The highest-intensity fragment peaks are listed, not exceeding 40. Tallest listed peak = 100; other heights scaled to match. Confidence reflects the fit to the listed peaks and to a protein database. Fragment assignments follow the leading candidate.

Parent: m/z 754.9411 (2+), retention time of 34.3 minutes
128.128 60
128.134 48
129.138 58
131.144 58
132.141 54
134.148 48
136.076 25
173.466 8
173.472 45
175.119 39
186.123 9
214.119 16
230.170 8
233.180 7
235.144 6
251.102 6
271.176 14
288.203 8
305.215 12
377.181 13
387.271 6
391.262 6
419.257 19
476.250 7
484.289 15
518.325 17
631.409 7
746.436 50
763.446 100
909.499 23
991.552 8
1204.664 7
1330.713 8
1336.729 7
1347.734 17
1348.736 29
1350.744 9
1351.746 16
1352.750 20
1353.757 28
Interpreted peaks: 136.076 -> imm Y; 175.119 -> y1; 271.176 -> y2-17; 288.203 -> y2; 305.215 -> cleaved tag; 377.181 -> YVN internal; 387.271 -> y3; 391.262 -> a1; 419.257 -> b1; 476.250 -> YVNV internal; 484.289 -> y4-17; 518.325 -> b2; 631.409 -> b3; 746.436 -> b4; 763.446 -> y6; 909.499 -> b5; 991.552 -> y8
Peptide call: (itraq8)-NVLDYVNVIR
Est. probability: 99%
Mods: an iTRAQ 8-plex tag on the N-terminus
Formula: C61[13C]7H113N18[15N]O19
Theoretical neutral mass: 1507.8665 Da
Precursor mass error: +0.7 ppm
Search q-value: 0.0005
From protein: DNA primase small subunit (PRI1, P10363)
Location: 186-195
Order not shown by the fragments: V6-N7

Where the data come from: The material is from Saccharomyces cerevisiae. The protease here was trypsin. Method used for fragmentation: HCD.